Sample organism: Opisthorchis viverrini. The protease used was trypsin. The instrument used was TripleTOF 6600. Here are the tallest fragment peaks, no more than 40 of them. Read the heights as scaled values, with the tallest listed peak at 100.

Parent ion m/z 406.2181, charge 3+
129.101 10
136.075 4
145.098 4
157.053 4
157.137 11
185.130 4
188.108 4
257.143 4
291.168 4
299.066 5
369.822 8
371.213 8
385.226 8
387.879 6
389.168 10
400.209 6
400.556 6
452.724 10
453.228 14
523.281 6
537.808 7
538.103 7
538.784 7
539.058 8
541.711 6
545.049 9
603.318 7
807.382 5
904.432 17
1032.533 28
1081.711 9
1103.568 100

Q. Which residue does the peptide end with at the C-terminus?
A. Arginine (R).

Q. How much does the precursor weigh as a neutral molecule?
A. Evaluating 3 × (m/z − 1.00728) gives 1215.632 Da.

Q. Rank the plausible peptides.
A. IAKPGM[Oxidation]TNNVR (confidence 98%)

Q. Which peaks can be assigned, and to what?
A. a2 157.137; b2 185.130; y3-NH3 371.213; precursor-H2O+++ 400.209; y8++ 452.724; y5 603.318; y7 807.382; y8 904.432; y9 1032.533; y10 1103.568

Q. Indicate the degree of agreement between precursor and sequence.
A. Computed m/z 406.2204, giving -5.7 ppm error.